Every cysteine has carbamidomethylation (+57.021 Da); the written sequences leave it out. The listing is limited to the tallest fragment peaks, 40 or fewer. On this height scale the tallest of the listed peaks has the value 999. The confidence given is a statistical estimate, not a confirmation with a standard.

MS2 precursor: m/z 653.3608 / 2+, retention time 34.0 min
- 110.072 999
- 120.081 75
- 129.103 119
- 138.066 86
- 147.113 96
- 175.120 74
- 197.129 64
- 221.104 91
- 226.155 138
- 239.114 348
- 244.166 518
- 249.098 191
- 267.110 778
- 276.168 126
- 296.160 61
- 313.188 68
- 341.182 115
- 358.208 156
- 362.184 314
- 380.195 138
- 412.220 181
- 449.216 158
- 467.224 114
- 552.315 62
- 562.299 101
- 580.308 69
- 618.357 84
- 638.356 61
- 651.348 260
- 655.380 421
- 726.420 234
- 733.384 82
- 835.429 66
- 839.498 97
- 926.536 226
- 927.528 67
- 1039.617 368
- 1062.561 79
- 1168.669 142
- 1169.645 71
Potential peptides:
- HELSIAPSLNPK (very high, 99%)
Modifications: none; Mass error: -1.4 ppm; Bond coverage: 10 of 11; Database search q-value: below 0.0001; Protein: Protein kinase domain-containing protein (FUG_LOCUS122030, A0A2H3HJG0); Protein positions: 350-361; Precursor neutral mass: 1304.707 Da; Residues the ladder does not order: P7-S8
Assigned peaks: 147.113 -> y1, 244.166 -> y2, 358.208 -> y3, 655.380 -> y6, 726.420 -> y7, 839.498 -> y8, 926.536 -> y9, 1039.617 -> y10, 1168.669 -> y11, 267.110 -> b2, 380.195 -> b3, 467.224 -> b4, 580.308 -> b5, 651.348 -> b6, 835.429 -> b8, 1062.561 -> b10, 129.103 -> y1-H2O, 226.155 -> y2-H2O, 341.182 -> y3-NH3, 638.356 -> y6-NH3, 249.098 -> b2-H2O, 362.184 -> b3-H2O, 449.216 -> b4-H2O, 562.299 -> b5-H2O, 239.114 -> a2, 552.315 -> a5, 412.220 -> int PSLN, 110.072 -> Imm-H

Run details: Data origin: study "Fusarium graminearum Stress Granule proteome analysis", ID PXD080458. Sample source (organism): Fusarium graminearum. Recorded for this sample: extract: stress granule-enriched fraction. Digestion of the proteins employed trypsin. Instrument = Q Exactive.